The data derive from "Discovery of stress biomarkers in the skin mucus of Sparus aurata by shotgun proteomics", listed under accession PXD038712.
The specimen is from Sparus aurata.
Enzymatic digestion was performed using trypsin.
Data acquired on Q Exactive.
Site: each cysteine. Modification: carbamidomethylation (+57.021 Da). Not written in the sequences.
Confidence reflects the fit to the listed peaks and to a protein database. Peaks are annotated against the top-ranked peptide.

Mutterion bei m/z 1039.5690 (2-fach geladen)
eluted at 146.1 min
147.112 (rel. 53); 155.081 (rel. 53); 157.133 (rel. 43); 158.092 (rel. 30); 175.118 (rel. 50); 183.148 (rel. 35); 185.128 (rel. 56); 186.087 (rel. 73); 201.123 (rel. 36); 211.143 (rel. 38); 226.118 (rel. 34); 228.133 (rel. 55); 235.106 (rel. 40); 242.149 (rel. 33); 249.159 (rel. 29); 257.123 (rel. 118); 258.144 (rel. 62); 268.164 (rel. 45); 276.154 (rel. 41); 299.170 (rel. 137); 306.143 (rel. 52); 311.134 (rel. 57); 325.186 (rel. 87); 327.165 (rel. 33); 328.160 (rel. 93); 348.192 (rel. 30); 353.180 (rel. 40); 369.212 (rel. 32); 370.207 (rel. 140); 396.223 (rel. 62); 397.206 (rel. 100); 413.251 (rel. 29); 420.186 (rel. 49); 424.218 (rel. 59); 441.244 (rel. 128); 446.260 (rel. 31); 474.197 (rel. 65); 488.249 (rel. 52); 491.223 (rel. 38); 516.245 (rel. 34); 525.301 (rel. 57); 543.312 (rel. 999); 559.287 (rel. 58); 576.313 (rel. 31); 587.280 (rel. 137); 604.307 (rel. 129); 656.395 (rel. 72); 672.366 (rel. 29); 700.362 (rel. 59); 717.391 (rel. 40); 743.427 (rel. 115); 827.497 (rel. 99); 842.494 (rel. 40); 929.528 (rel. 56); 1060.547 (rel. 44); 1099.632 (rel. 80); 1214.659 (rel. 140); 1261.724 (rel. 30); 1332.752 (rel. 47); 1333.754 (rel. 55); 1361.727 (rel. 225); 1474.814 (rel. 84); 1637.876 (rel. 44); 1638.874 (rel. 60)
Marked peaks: 147.11 y1, 276.15 y2, 446.26 y4, 543.31 y5, 656.40 y6, 743.43 y7, 842.49 y8, 929.53 y9, 1099.63 y11, 1214.66 y12, 1361.73 y13, 1474.81 y14, 1637.88 y15, 185.13 b2, 299.17 b3, 370.21 b4, 441.24 b5, 604.31 b6, 717.39 b7, 258.14 y2-18, 525.30 y5-18, 672.37 y13-18^2, 353.18 b4-17, 424.22 b5-17, 587.28 b6-17, 700.36 b7-17, 157.13 a2, 413.25 a5, 576.31 a6, 155.08 PG internal, 158.09 NA-28 internal, 183.15 IP-28 internal, 186.09 NA internal, 201.12 LS internal, 211.14 IP internal, 228.13 LN internal, 235.11 AY internal, 257.12 NAA internal, 268.16 IPG internal, 306.14 AAY internal, 348.19 AYI internal, 397.21 PGLE internal, 420.19 NAAY internal, 1638.87 y15+i
Interpretation: ALNAAYIFN[+0.9840]GLSVSIPGLEK, 90%
Chemical formula: C96H152N22O29; Backbone bonds with an ion: 16 of 19; From protein: Coatomer subunit gamma (COPG2, A0A671Z1E9); Residues: 541-560; Organism: Sparus aurata; Observed mass: 2077.123 Da; Order not shown by the fragments: A1-L2, G10-L11, G17-L18